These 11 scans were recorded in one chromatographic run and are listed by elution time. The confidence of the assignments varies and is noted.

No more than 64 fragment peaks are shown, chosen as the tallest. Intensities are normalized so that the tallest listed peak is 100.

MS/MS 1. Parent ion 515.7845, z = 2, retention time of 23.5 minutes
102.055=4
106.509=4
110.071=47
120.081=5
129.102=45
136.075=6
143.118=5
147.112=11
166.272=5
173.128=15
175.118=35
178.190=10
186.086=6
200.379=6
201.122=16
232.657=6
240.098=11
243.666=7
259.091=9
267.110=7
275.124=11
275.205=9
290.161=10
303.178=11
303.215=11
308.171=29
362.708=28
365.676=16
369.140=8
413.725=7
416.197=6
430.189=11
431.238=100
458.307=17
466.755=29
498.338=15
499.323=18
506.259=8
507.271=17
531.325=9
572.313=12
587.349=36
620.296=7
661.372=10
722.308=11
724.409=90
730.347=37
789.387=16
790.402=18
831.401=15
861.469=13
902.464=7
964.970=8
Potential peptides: {"KIQTEQQR": "85%", "anything else": "15%"}
Bonds covered: 5 of 7
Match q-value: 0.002
From protein: Actin filament-associated protein 1-like 2 (AFAP1L2, Q8N4X5)
Observed mass: 1029.554 Da
Specificity: one end was not made by the enzyme
Order not shown by the fragments: Q3-E5
Peak annotations:
102.06	E immonium
175.12	y1+
303.18	y2+
431.24	y3+
507.27	p-NH3++
789.39	y6+
902.46	y7+

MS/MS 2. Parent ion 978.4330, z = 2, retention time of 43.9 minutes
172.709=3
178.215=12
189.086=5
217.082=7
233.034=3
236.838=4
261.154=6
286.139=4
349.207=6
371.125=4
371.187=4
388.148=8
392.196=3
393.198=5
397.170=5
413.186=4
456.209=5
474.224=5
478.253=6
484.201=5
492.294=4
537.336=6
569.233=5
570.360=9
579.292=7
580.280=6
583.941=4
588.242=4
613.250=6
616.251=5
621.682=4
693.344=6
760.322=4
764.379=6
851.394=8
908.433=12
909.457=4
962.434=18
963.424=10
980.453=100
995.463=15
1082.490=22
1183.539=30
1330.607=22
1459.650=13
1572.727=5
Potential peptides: {"ESRDHNNPQEGPTSSSGR at M+1": "60%", "anything else": "40%"}
Observed mass: 1954.851 Da (M+1 peak)
Peak annotations:
189.09	a2+
217.08	b2+
1330.61	y13+

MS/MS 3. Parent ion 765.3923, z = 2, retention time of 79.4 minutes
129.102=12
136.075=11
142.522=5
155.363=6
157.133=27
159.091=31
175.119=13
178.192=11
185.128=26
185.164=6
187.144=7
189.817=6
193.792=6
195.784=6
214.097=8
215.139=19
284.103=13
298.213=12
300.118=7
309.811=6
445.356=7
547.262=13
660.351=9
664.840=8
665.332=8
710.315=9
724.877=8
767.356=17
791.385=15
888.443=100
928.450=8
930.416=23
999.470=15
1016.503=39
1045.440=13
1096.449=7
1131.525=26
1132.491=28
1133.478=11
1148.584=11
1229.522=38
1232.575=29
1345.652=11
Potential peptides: {"AILTDQPMIC[+71.0371]TPR": "70%", "anything else": "30%"}
Observed mass: 1528.770 Da
Peak annotations:
157.13	a2+
175.12	y1+
185.13	b2+
187.14	int. LT-CO
215.14	int. LT
298.21	b3+
547.26	y4+
660.35	y5+
791.39	y6+
888.44	y7+
999.47	y8-NH3+
1016.50	y8+
1131.53	y9+
1232.58	y10+
1345.65	y11+

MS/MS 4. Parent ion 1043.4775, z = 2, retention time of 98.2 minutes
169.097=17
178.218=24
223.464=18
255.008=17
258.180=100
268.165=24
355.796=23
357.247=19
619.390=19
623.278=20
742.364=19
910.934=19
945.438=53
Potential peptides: not identified
Observed mass: 2084.940 Da

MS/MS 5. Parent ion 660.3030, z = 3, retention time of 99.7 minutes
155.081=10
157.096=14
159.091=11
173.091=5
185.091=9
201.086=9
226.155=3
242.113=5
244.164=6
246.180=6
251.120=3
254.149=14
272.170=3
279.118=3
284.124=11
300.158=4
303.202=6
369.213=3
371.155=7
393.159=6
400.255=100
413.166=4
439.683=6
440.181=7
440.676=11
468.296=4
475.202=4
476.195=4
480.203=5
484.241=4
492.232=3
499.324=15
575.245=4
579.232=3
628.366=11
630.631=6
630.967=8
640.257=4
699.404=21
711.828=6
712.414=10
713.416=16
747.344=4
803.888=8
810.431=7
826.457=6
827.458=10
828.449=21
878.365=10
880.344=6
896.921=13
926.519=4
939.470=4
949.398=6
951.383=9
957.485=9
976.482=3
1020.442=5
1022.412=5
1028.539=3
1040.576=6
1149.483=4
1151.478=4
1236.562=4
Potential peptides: {"SPGELAWDAAEEAEVPGVK and an aluminium ion in place of three protons (+23.958 Da), position not fixed by the fragments": "90%"}
From protein: Chloride intracellular channel protein 6 (CLIC6, Q96NY7)
Observed mass: 1977.887 Da
Peak annotations:
155.08	int. PG
157.10	a2+
159.09	W immonium
173.09	int. AE-CO
185.09	b2+
201.09	int. AE
242.11	b3+
246.18	y2+
254.15	int. VPG
284.12	int. PGE
300.16	int. GEL
303.20	y3+
371.16	b4+
400.26	y4+
484.24	b5+
499.32	y5+
628.37	y6+
699.40	y7+
810.43	y8-H2O+
828.45	y8+
880.34	b8+
939.47	y9-H2O+
951.38	b9+
957.49	y9+
1022.41	b10+
1028.54	y10+

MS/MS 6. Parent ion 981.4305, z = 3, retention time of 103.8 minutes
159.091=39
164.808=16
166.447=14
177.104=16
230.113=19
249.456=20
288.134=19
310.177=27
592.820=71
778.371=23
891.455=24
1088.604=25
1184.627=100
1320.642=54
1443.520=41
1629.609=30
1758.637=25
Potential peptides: {"KPEDWD[-18.0106]EEMDGEWEPPVIQNPEYK": "10%", "KPEDWDEEMD[-18.0106]GEWEPPVIQNPEYK": "10%", "KPED[-18.0106]WDEEMDGEWEPPVIQNPEYK": "10%", "anything else": "70%"}
Observed mass: 2941.270 Da
Peak annotations for the leading candidate:
159.09	W immonium
310.18	y2+
592.82	y10++
778.37	y6+
891.46	y7+
1184.63	y10+
1443.52	b12+
1629.61	b13+
1758.64	b14+

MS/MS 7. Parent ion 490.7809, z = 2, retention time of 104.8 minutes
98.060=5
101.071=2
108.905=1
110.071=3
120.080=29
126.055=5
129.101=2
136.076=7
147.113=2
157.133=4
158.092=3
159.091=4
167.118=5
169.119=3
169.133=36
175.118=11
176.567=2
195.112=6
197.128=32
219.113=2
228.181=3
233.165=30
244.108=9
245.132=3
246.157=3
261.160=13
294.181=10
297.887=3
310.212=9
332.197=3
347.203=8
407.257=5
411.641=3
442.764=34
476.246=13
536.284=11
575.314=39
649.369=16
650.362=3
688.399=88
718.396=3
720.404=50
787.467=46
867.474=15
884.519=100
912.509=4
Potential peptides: {"LFALE[+14.0157]FAR": "90%"}
Bonds covered: 6 of 7
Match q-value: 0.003
From protein: Retinol dehydrogenase 10 (RDH10, Q8IZV5)
Observed mass: 979.547 Da
Order not shown by the fragments: E5-F6
Peak annotations:
120.08	F immonium
158.09	y1-NH3+
175.12	y1+
233.17	a2+
246.16	y2+
261.16	b2+
332.20	b3+
536.28	y4+
649.37	y5+
720.40	y6+
867.47	y7+

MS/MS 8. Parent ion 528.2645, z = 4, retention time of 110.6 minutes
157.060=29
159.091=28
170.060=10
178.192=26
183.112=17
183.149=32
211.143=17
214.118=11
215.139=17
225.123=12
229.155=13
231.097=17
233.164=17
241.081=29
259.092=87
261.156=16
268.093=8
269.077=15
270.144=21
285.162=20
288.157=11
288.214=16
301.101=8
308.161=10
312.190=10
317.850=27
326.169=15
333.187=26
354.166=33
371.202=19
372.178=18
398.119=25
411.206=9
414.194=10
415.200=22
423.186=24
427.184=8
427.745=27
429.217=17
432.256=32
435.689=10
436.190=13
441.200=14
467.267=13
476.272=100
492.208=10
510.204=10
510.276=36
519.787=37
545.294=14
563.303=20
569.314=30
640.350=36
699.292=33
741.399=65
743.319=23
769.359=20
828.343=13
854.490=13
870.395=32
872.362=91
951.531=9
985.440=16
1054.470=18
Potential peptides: {"LFETVEELSSPLTAHVTGR + an aluminium ion in place of three protons (+23.958 Da) (site open)": "90%"}
From protein: Retinoid isomerohydrolase (RPE65, Q16518)
Observed mass: 2109.029 Da
Peak annotations:
183.15	int. PL-CO
211.14	int. PL
214.12	y6+++
215.14	int. LT
231.10	int. EE-CO
233.16	a2+
241.08	int. EE-H2O
259.09	int. EE
261.16	b2+
270.14	int. LSS-H2O
285.16	y5++
288.16	int. LSS
312.19	int. PLT
317.85	y9+++
333.19	y3+
354.17	int. EEL-H2O
371.20	y7++
372.18	int. EEL
427.75	y8++
432.26	y4+
467.27	y9-H2O++
476.27	y9++
519.79	y10++
563.30	y11++
569.31	y5+
640.35	y6+
741.40	y7+
743.32	b6+
854.49	y8+
872.36	b7+
951.53	y9+
985.44	b8+
1054.47	b9-H2O+

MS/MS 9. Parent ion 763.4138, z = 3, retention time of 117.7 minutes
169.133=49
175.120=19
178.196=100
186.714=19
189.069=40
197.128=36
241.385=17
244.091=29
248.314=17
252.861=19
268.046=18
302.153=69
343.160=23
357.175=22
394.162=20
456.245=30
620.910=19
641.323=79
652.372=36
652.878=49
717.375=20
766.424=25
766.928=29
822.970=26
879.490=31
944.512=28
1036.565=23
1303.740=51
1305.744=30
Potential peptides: {"MGLVDQLVEPLGPGLKPPE[+14.0157]ER": "20%", "MGLVDQLVEPLGPGLKPPEE[+14.0157]R": "20%", "anything else": "60%"}
Observed mass: 2287.220 Da
Peak annotations for the leading candidate:
175.12	y1+
189.07	b2+
244.09	int. DQ
302.15	b3+
343.16	int. VDQ
357.18	int. DQL
456.25	int. LVDQ
641.32	y5+
652.37	y12++
652.88	y12++ iso1
766.42	y14++
766.93	y14++ iso1
822.97	y15++
944.51	y17++
1036.57	y9+
1303.74	y12+

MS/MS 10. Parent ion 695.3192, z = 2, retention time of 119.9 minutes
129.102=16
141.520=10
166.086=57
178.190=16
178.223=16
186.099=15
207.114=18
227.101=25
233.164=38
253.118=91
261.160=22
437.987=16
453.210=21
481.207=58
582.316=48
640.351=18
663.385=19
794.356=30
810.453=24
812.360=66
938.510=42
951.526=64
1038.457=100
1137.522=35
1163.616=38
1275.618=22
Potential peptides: {"DDLHPSFPEVSF": "90%"}
Bonds covered: 5 of 11
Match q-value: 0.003
From protein: Insulin receptor (INSR, P06213)
Observed mass: 1388.624 Da
Specificity: one end was not made by the enzyme
Order not shown by the fragments: D1-H4, P5-F7, P8-E9
Peak annotations:
166.09	y1+
227.10	int. PE
253.12	y2+
453.21	a4+
481.21	b4+
794.36	b7-H2O+
812.36	b7+
1038.46	b9+
1137.52	b10+

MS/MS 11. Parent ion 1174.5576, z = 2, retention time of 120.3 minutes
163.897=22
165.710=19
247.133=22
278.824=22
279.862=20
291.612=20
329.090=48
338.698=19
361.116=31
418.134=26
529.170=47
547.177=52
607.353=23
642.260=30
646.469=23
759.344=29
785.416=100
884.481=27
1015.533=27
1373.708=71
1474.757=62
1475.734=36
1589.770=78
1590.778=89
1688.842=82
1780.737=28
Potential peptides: none found
Observed mass: 2347.101 Da

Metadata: Sample origin: Homo sapiens. Recorded for this sample: material: retinal pigment epithelium, organelle-enriched fraction; clinical group: no AMD (Minnesota Grading System stage 1). The peptides come from proteins digested with trypsin. Which instrument? Orbitrap Fusion Lumos.